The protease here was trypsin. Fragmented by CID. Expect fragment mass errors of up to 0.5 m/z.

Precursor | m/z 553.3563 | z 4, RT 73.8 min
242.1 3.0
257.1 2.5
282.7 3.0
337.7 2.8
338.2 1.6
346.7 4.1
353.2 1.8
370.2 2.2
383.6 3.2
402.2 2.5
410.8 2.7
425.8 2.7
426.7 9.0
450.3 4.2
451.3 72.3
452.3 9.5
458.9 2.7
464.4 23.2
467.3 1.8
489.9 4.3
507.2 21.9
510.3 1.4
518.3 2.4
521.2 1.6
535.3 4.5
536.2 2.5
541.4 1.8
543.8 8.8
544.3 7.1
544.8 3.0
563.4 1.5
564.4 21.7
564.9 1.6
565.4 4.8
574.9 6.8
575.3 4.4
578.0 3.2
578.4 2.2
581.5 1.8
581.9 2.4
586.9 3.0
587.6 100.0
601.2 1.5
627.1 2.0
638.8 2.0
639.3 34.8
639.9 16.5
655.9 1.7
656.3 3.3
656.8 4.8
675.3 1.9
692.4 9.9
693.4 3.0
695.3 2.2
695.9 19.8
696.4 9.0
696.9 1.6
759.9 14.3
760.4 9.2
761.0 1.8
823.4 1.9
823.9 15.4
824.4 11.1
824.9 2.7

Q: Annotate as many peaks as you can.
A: 451.3 (y1 +K[TMTpro]), 564.4 (y2 +I), 692.4 (y3 +Q), 574.9 (b5²⁺), 639.3 (b6²⁺ +E), 695.9 (b7²⁺ +L), 759.9 (b8²⁺ +Q), 823.9 (b9²⁺ +Q), 452.3 (y1 iso1), 693.4 (y3 iso1)

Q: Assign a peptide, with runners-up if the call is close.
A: [TMTpro]-K[TMTpro]IQGLELQQIK[TMTpro], near certain